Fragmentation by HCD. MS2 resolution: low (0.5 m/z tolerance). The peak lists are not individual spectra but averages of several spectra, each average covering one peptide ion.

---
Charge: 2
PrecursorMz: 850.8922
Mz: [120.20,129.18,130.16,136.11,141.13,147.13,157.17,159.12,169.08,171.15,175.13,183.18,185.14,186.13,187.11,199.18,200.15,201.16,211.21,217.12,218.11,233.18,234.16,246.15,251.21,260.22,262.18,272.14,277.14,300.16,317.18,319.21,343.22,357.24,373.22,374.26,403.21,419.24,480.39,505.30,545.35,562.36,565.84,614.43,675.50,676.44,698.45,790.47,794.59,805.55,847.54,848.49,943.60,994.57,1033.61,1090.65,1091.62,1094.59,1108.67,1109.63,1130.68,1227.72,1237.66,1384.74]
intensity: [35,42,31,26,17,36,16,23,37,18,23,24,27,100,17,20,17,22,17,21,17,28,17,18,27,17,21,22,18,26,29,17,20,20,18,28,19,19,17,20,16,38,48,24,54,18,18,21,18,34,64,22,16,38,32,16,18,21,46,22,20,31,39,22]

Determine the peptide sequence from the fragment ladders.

The precursor m/z of 850.8922 at charge 2+ translates to a neutral mass of 1699.770 Da.

y series, reading in from the C-terminus, initial value water plus a proton (19.018):
y1 147.13: +128.11 = K/Q
y2 260.22: +113.09 = L/I
y3 374.26: +114.04 = N
y4 505.30: +131.04 = M
y5 562.36: +57.06 = G
y6 675.50: +113.14 = L/I
y7 790.47: +114.97 = D
y8 847.54: +57.07 = G
y9 994.57: +147.03 = F
y10 1108.67: +114.10 = N
y11 1237.66: +128.99 = E
y12 1384.74: +147.08 = F
The last y ion falls 316.04 short of MH+, which corresponds to an unread stretch

b ladder from the N-terminus, baseline proton = 1.007:
b2 186.13: +185.12 = possibly A + N, or G + K/Q (order not shown)
b3 317.18: +131.05 = M

Together the steps give [185.12]MFENFGDLGMNL(K/Q), with each open stretch written as its mass. Any L could be I.

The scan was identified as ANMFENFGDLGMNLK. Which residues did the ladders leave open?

185.12 Da is AN, whose residues add up to 185.080.
The peptide's calculated mass is 1699.770 Da.

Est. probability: 0.99
Annotated peaks:
147.13  y1
260.22  y2
374.26  y3
505.30  y4
562.36  y5
675.50  y6
790.47  y7
847.54  y8
994.57  y9
1108.67  y10
1237.66  y11
1384.74  y12
186.13  b2
317.18  b3
129.18  y1-H2O
357.24  y3-NH3
545.35  y5-NH3
1091.62  y10-NH3
169.08  b2-NH3
300.16  b3-NH3
120.20  immonium F
676.44  y6 13C
848.49  y8 13C
1109.63  y10 13C